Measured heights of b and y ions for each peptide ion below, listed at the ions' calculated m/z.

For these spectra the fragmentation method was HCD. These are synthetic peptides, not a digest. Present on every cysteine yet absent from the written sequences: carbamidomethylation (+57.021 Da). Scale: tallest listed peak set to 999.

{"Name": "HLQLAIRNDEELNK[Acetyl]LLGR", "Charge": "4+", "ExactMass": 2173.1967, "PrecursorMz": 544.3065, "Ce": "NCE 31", "mass": [175.119,232.140,251.150,314.711,345.224,379.209,416.761,458.309,492.293,531.296,563.330,572.972,595.817,628.414,660.339,716.881,742.457,773.902,832.515,858.955], "rel_int": [110,340,350,40,929,40,40,689,90,100,30,300,320,260,999,290,260,579,70,200], "assignment": ["y1","y2","b2","y5^2+","y3","b3","b7^2+","y4","b4","b9^2+","b5","b14^3+","b10^2+","y5","b11^2+","b12^2+","y6","b13^2+","b7","b14^2+"]}

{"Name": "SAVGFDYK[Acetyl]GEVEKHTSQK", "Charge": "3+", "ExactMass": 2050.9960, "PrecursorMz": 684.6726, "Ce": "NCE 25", "mass": [159.076,258.145,315.166,462.235,571.794,600.310,656.846,738.378,795.892,869.426,889.423,897.936,947.471,1142.580], "rel_int": [110,70,30,10,30,20,30,90,200,220,40,999,330,20], "assignment": ["b2","b3","b4","b5","y10^2+","y5","y11^2+","y12^2+","y13^2+","y14^2+","b16^2+","y15^2+","y16^2+","y10"]}

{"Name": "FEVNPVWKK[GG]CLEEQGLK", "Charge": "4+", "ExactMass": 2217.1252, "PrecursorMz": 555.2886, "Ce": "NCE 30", "mass": [147.113,260.197,277.118,317.218,376.187,445.277,490.230,511.601,574.320,576.975,587.282,609.811,614.989,673.858,686.351,691.347,701.850,703.362,758.392,766.898,816.446,864.959,921.980,976.477,1218.615], "rel_int": [100,30,300,60,60,50,370,20,100,280,170,40,40,170,30,30,10,140,100,999,130,440,90,80,80], "assignment": ["y1","y2","b2","y3","b3","y4","b4","y11^3+","y5","y13^3+","b5","y9^2+","y14^3+","y10^2+","b6","b16^3+","b10^2+","y6","b11^2+","y11^2+","y7","y13^2+","y14^2+","y8","y9"]}